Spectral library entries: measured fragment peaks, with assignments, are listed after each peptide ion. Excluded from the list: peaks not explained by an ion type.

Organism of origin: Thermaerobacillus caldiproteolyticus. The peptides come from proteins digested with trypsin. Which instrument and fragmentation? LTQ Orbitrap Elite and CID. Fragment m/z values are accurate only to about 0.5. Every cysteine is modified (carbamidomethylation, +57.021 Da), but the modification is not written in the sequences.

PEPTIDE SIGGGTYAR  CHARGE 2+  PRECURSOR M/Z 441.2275
(173.06 350) a2, (201.06 241) b2
(258.21 21) b3, (409.22 19) y3
(432.30 145) prec-H2O++, (510.21 25) y4
(567.31 33) y5, (624.35 50) y6
(625.38 13) y6 isotope, (663.30 33) y7-H2O
(681.36 1000) y7, (682.33 284) y7 isotope
Estimated confidence: near certain, 99%

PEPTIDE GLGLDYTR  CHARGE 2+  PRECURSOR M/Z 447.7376
(143.09 193) a2, (171.05 207) b2
(175.21 23) y1, (228.07 108) b3
(276.29 40) y2, (313.20 285) a4
(341.16 192) b4, (362.69 87) y6++
(419.36 22) y7++, (428.28 30) a5
(438.93 600) prec-H2O++, (456.16 34) b5
(554.26 694) y4, (555.39 173) y4 isotope
(619.39 21) b6, (620.38 10) b6 isotope
(667.32 127) y5, (668.32 33) y5 isotope
(720.29 23) b7, (724.35 1000) y6
(725.38 275) y6 isotope
Estimated confidence: near certain, 99%